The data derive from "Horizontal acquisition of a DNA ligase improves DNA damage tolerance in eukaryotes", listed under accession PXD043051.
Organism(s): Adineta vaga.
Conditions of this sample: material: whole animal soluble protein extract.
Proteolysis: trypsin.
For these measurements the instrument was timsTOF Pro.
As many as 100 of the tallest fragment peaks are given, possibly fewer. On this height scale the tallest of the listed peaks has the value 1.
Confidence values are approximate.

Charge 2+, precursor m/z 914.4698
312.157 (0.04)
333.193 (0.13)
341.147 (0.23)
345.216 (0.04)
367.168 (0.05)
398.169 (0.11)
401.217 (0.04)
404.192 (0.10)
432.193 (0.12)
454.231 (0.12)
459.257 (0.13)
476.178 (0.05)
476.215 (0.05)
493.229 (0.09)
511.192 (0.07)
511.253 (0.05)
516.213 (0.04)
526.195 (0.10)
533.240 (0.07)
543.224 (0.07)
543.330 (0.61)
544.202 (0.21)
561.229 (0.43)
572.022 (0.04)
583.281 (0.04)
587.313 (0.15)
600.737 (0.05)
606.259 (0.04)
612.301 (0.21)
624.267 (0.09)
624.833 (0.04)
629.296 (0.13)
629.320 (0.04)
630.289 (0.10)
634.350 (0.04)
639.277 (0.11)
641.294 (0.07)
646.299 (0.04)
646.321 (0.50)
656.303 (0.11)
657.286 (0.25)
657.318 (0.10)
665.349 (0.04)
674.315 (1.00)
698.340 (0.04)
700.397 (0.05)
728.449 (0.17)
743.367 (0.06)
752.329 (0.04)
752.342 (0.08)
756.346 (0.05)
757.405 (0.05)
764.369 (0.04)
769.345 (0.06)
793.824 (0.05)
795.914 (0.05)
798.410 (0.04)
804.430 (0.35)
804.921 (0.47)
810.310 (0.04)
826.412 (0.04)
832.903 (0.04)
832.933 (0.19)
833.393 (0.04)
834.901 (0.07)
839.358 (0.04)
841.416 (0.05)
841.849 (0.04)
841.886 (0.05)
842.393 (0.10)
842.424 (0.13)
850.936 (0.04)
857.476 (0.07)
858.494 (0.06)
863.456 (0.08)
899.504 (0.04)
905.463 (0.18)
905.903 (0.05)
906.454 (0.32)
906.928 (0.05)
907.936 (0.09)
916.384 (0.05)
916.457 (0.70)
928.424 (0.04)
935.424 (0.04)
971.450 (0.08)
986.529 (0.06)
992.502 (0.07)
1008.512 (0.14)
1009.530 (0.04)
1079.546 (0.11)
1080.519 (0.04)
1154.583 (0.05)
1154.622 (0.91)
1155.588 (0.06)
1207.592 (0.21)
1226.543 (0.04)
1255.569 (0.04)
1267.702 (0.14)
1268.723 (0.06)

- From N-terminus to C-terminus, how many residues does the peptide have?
  Peptide length = 16 residues.

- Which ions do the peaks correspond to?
  333.193 y2
543.330 y4
728.449 y6
857.476 y7
986.529 y8
1154.622 y10
1267.702 y11
634.350 y11(2+)
804.430 y14(2+)
832.933 y15(2+)
432.193 b4
561.229 b5
674.315 b6
842.393 b8
971.450 b9
841.416 b15(2+)
795.914 y14-NH3(2+)
543.224 b5-H2O
544.202 b5-NH3
656.303 b6-H2O
657.286 b6-NH3
832.903 b15-NH3(2+)
404.192 a4
533.240 a5
646.321 a6
905.463 precursor-H2O(2+)
341.147 internal-PNE
398.169 internal-GPNE
454.231 internal-PNEL
612.301 internal-PAEEGK

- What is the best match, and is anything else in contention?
  YGPNELPAEEGKPLWK
Confidence in the match: 0.99
Other candidates: -

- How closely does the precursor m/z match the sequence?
  Error in ppm: +2.6 (calculated m/z 914.4674).

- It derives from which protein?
  Calcium-transporting ATPase (EDS130_LOCUS16392, A0A814IYB1, Adineta ricciae), residues 91 to 106 (not unique: other genes encoding it, 16).